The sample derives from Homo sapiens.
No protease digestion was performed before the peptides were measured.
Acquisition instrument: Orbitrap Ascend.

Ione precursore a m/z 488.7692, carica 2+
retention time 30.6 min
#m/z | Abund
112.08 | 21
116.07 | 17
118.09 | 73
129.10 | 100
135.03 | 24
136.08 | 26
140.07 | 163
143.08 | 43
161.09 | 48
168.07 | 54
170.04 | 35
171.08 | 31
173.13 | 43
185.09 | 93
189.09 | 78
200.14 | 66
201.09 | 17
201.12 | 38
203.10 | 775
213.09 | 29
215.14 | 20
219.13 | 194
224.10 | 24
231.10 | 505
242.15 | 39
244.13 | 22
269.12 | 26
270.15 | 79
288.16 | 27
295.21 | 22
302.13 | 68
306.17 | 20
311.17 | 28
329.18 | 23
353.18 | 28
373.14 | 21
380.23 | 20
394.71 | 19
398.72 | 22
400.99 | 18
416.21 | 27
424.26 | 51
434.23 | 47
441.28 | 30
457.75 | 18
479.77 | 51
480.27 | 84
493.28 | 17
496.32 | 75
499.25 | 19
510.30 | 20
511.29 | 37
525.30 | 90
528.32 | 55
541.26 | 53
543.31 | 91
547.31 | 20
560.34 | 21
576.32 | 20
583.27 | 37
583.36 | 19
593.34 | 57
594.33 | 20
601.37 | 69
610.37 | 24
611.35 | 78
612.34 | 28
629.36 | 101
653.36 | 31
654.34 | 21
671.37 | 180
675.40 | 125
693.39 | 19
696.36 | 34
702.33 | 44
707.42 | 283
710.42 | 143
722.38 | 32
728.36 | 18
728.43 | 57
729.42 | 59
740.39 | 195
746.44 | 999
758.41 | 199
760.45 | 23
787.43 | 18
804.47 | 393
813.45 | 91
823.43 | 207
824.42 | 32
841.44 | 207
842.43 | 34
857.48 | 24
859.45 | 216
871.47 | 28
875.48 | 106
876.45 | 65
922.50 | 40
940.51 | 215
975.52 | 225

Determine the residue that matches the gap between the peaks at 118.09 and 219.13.
The peaks are 101.04 apart, matching threonine (T) with residue mass 101.05.

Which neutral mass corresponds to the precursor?
975.524 Da; that is (m/z − 1.00728) times 2.

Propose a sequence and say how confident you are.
{"TEAKIQSTV": 0.99}

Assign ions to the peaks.
y1	118.09
ST-CO internal	161.09
ST-H2O internal	171.08
ST internal	189.09
AK internal	200.14
EA internal	201.09
y2-H2O	201.12
a2	203.10
b2-H2O	213.09
y2	219.13
b2	231.10
IQ internal	242.15
y3-H2O	288.16
b3	302.13
y3	306.17
EAK-H2O internal	311.17
EAK internal	329.18
y4-H2O	416.21
y4	434.23
AKIQ internal	441.28
b5-H2O	525.30
b5	543.31
y5	547.31
b6-H2O	653.36
b6-NH3	654.34
b6	671.37
y6	675.40
y7-H2O	728.43
y7-NH3	729.42
b7-H2O	740.39
y7	746.44
b7	758.41
b8-H2O	841.44
y8-H2O	857.48
b8	859.45
y8	875.48

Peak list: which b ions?
b2, b3, b5, b6, b7 and b8.

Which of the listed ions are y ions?
y1, y2, y3, y4, y5, y6, y7 and y8.

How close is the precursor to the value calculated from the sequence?
Since the calculated m/z is 488.7691, the error works out to +0.2 ppm.

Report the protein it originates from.
BOS complex subunit NOMO1 (NOMO1, Q15155), residues 156 to 164; the same sequence is also encoded elsewhere (other genes: 2).